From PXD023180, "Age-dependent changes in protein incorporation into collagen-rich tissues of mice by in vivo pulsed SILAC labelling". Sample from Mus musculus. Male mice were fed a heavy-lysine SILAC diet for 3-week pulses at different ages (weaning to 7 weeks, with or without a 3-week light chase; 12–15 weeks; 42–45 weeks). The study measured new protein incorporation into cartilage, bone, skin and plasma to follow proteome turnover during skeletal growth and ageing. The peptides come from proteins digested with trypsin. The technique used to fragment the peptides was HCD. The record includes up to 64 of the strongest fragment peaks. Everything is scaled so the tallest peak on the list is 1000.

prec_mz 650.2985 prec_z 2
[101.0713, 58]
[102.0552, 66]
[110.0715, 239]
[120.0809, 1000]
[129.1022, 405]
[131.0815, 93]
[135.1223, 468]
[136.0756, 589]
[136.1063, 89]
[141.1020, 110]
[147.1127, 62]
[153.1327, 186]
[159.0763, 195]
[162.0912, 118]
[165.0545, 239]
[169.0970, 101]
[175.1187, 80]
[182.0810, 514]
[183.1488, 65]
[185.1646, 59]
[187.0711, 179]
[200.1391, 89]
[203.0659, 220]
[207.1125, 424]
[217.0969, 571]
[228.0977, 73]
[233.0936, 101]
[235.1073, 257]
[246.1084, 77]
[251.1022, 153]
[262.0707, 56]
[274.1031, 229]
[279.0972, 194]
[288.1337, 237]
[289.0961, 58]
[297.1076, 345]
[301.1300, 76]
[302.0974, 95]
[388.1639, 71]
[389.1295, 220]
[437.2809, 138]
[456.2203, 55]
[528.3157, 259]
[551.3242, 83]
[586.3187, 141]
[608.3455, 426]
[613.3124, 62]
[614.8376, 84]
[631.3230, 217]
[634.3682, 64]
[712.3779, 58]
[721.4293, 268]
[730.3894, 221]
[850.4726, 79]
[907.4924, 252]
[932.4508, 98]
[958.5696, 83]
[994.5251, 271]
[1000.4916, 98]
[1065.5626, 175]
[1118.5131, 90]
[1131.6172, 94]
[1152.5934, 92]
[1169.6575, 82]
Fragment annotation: 101.0713 is immonium Q, 136.0756 is immonium Y, 182.0810 is y1, 279.0972 is y2-H2O, 297.1076 is y2, 613.3124 is b5-H2O, 631.3230 is b5, 712.3779 is b6-H2O, 730.3894 is b6, 932.4508 is b8, 1118.5131 is b10
Top candidate: KC(cam)QTLVSDADY (confidence 0.99)
PTMs: carbamidomethylation on C2
Molecular formula: C54H86N14O21S
Precursor mass error: +0.9 ppm
Matched intensity: 20%
Protein match: Nebulin (Neb, A0A571BF58)
Species: Mus musculus
Observed mass: 1298.582 Da
Residues the ladder does not order: K1-L5, S7-D8